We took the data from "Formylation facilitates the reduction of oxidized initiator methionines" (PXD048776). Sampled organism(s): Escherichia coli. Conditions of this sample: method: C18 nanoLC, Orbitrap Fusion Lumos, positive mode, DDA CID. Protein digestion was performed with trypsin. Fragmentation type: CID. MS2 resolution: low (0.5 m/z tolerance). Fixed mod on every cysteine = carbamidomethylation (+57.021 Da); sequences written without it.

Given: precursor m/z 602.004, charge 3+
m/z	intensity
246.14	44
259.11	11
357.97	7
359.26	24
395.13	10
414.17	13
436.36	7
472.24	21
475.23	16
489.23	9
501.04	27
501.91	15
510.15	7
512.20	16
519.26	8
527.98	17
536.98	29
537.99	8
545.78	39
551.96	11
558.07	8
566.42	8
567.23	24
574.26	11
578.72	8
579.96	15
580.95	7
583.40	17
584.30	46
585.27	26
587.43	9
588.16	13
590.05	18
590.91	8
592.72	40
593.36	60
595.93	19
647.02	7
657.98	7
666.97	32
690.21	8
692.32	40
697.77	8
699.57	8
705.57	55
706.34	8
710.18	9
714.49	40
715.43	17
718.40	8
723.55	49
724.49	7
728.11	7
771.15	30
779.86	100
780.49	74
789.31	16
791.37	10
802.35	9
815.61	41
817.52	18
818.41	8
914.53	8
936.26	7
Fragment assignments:
246.14	y2
357.97	y6²⁺
359.26	y3
472.24	y4
489.23	b10²⁺
536.98	b11-H2O²⁺
545.78	b11²⁺
583.40	y5-H2O
657.98	b13-H2O²⁺
666.97	b13²⁺
699.57	y13²⁺
714.49	y6
715.43	y6 13C
718.40	b7
723.55	b14²⁺
771.15	b15-H2O²⁺
779.86	b15²⁺
815.61	b16²⁺
914.53	y8
Best match: APHTPVDTASLLELLAR (prob. 0.99)
Calculated mass: 1802.9890 Da
Explained intensity: 40%
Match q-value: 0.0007
From protein: N-acetylmuramoyl-L-alanine amidase AmiD (amiD, P75820)
Taxon: Escherichia coli
Measured neutral mass: 1802.990 Da
Stretches of unproven order: A1-T4, P5-D7, T8-A9, L12-E13